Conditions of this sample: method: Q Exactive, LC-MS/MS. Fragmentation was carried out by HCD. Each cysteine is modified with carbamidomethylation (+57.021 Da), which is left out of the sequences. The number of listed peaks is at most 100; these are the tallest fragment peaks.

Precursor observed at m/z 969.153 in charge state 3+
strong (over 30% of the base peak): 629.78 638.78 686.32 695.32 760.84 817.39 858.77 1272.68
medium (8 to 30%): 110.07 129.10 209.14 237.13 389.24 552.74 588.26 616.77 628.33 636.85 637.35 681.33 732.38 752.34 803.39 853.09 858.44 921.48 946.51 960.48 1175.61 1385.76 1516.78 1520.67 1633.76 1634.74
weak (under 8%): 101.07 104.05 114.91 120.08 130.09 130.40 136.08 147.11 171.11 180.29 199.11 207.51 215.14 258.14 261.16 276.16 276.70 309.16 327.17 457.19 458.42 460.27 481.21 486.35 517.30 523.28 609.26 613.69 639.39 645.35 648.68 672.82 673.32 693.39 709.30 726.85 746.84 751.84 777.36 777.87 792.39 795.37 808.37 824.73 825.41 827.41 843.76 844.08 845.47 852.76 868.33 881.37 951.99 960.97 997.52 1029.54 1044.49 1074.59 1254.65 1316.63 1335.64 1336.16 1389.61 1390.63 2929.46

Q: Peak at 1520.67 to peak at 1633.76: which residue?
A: Gap 113.09: leucine or isoleucine (L/I), residue mass 113.08.

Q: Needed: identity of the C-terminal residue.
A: K, lysine.

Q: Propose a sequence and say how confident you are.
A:
1) HVEDAGVHSGDATLMLPTQTISQGAIEK, 98%

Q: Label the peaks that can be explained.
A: 1272.68: y12, 695.32: b14(2+), 760.84: b15(2+), 817.39: b16(2+), 686.32: b14-H2O(2+), 629.78: b13-H2O(2+), 638.78: b13(2+), 637.35: y12(2+) isotope, 110.07: imm(H), 732.38: y7, 636.85: y12(2+), 237.13: b2, 1385.76: y13, 1633.76: b16, 209.14: a2, 946.51: y9, 552.74: b11(2+), 588.26: b12(2+), 628.33: y6-NH3, 129.10: y1-H2O, 1516.78: y14, 1520.67: b15, 389.24: y3, 1175.61: y11, 1254.65: y12-H2O, 693.39: y13(2+), 1074.59: y10, 258.14: y2-H2O, 147.11: y1, 481.21: b4, 276.16: y2, 751.84: b15-H2O(2+), 130.09: y1-NH3, 309.16: internal PTQ-H2O, 845.47: y8, 609.26: b6, 645.35: y6, 808.37: b16-H2O(2+), 104.05: imm(M), 460.27: y4, 199.11: internal PT, 327.17: internal PTQ, 215.14: internal TL, 517.30: y5, 171.11: internal PT-CO, 101.07: imm(Q)

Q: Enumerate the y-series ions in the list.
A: y1, y2, y3, y4, y5, y6, y7, y8, y9, y10, y11, y12, y13 and y14.

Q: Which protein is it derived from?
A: Carbamoyl-phosphate synthase [ammonia], mitochondrial (CPS1, P31327), residues 1195 to 1222.

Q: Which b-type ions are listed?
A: b2, b4, b6, b11, b12, b13, b14, b15 and b16.